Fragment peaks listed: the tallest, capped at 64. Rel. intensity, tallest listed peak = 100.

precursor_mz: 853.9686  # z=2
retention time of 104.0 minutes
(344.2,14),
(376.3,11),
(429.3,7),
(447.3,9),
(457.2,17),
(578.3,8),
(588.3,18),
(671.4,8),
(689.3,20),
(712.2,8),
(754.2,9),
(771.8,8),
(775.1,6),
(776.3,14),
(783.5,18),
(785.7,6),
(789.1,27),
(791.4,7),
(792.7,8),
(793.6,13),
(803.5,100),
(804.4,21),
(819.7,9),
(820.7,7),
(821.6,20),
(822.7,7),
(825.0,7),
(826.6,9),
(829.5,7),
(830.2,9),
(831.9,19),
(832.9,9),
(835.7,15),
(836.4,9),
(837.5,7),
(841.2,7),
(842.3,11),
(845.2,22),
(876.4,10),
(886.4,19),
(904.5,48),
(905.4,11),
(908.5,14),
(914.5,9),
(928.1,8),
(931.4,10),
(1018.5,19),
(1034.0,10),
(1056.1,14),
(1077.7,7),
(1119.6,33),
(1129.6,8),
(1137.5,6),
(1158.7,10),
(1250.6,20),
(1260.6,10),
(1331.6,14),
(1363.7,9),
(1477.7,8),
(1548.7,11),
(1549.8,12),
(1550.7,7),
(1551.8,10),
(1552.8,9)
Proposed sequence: [+229.1629]-NLMTSQPQMAK[+229.1629]
Probability correct: 0.99
Close rivals: -
Formula: C67[13C]8H129N17[15N]2O21S2 | Error: -2.0 ppm | Intensity explained: 55% | Species: Mus musculus
Fragment annotation: 344.2 = b1 | 376.3 = y1 | 447.3 = y2 | 457.2 = b2 | 578.3 = y3 | 588.3 = b3 | 671.4 = b4-H2O | 689.3 = b4 | 776.3 = b5 | 803.5 = y5 | 804.4 = y5+i | 845.2 = parent-H2O^2 | 876.4 = a6 | 886.4 = b6-H2O | 904.5 = b6 | 905.4 = b6+i | 914.5 = y6-NH3 | 931.4 = y6 | 1018.5 = y7 | 1119.6 = y8 | 1129.6 = b8 | 1250.6 = y9 | 1260.6 = b9 | 1331.6 = b10 | 1363.7 = y10

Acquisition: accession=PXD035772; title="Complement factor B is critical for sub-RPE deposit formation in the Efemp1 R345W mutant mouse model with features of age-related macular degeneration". Sample origin: Mus musculus. Peptides were produced with trypsin as the protease. Instrument: Orbitrap Fusion Lumos, CID. The fragment scans are low resolution (about ±0.5 m/z).